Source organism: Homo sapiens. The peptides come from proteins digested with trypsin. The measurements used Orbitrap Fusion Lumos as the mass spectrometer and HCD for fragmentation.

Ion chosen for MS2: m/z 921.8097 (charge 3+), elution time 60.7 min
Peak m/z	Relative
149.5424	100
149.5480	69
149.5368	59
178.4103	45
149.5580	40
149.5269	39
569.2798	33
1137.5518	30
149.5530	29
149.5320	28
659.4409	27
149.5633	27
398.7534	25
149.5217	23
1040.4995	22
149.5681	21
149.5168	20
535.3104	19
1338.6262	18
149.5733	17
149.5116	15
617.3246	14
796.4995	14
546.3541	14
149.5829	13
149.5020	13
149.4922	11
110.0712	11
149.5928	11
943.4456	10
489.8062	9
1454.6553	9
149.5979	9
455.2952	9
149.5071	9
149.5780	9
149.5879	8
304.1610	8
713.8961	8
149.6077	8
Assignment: [TMTpro]-QLLHLC[Carbamidomethyl]LQDGGSPPGPGDLAEER (0.99)
Modifications: a TMTpro tag on the N-terminus and carbamidomethylation on C6; Formula: C112[13C]7H192N32[15N]2O39S; Share of listed intensity explained: 28%; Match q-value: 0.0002; Species: Homo sapiens; Observed mass: 2762.407 Da; Order taken from the database: Q1-L2, L7-D9, G10-S12, G15-D18, L19-E21, E22-R23
Assignments:
- imm. H, 110.07
- y2, 304.16
- b4++, 398.75
- b5++, 455.30
- b6++, 535.31
- b2, 546.35
- y11++, 569.28
- y5, 617.32
- b3, 659.44
- b4, 796.50
- y9, 943.45
- y10, 1040.50
- y11, 1137.55
- y14, 1338.63